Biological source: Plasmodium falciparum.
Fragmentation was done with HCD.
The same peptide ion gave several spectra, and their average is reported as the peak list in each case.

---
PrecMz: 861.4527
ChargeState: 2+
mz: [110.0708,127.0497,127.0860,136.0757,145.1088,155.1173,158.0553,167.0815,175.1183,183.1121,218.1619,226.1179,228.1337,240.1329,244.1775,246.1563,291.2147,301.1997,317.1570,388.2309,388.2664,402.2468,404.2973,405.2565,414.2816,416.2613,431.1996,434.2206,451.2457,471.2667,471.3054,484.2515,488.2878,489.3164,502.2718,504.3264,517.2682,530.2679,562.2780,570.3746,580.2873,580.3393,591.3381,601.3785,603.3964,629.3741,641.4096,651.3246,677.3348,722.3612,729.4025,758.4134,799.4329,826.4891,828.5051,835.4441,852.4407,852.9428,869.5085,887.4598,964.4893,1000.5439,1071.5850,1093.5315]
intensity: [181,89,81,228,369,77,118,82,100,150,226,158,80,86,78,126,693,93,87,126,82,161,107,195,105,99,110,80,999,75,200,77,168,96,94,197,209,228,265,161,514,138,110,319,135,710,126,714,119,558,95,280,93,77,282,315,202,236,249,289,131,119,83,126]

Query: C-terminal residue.
Lysine, written K.

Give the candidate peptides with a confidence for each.
(+144.10)-TVGNIEELAAEC(+57.02)K(+144.10) (confident, 99%)

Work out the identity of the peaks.
291.2147 -> y1; 451.2457 -> y2; 580.2873 -> y3; 651.3246 -> y4; 722.3612 -> y5; 835.4441 -> y6; 964.4893 -> y7; 1093.5315 -> y8; 246.1563 -> b1; 402.2468 -> b3; 629.3741 -> b5; 758.4134 -> b6; 887.4598 -> b7; 1000.5439 -> b8; 1071.5850 -> b9; 434.2206 -> y2-NH3; 562.2780 -> y3-H2O; 218.1619 -> a1; 601.3785 -> a5; 852.4407 -> prec-H2O++; 852.9428 -> prec-NH3++; 228.1337 -> internal NI; 145.1088 -> whole tag

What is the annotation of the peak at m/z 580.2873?
m/z 580.2873 = y3; the last 3 residues (ECK), charge 1+.